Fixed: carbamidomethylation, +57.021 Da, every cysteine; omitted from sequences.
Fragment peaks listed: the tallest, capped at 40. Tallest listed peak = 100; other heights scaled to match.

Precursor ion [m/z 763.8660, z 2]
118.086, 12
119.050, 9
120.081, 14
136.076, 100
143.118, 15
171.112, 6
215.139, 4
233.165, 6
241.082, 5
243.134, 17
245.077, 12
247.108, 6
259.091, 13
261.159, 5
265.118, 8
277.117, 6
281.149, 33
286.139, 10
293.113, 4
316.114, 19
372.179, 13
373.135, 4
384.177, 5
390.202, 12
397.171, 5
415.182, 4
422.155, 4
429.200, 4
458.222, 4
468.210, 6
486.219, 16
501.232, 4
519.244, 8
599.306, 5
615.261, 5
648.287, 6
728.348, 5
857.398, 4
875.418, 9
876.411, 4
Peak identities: 118.086 = y1; 120.081 = immonium F; 136.076 = immonium Y; 143.118 = a2; 171.112 = b2; 215.139 = IE-CO internal; 233.165 = FL-CO internal; 241.082 = EE-H2O internal; 243.134 = IE internal; 245.077 = DE internal; 259.091 = EE internal; 261.159 = FL internal; 265.118 = EY-CO internal; 277.117 = EF internal; 281.149 = y2; 286.139 = b3; 293.113 = EY internal; 316.114 = DEA internal; 372.179 = LEE internal; 390.202 = IEF internal; 397.171 = b4-H2O; 415.182 = b4; 422.155 = EEY internal; 429.200 = LDEA internal; 458.222 = a5; 468.210 = b5-H2O; 486.219 = b5; 519.244 = EFLE internal; 599.306 = b6; 728.348 = b7; 857.398 = b8-H2O; 875.418 = b8
Best match: GLDEAIEFLEEYV
Estimated probability: 99%
Mods: none
Theoretical neutral mass: 1525.7188 Da
Mass error: -0.9 ppm
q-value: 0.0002
Measured neutral mass: 1525.717 Da

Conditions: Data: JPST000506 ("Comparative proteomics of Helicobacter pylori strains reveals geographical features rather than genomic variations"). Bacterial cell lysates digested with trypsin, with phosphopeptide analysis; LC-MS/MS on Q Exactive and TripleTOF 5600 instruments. Recorded for this sample: organism: Helicobacter pylori. Digestion was done with trypsin.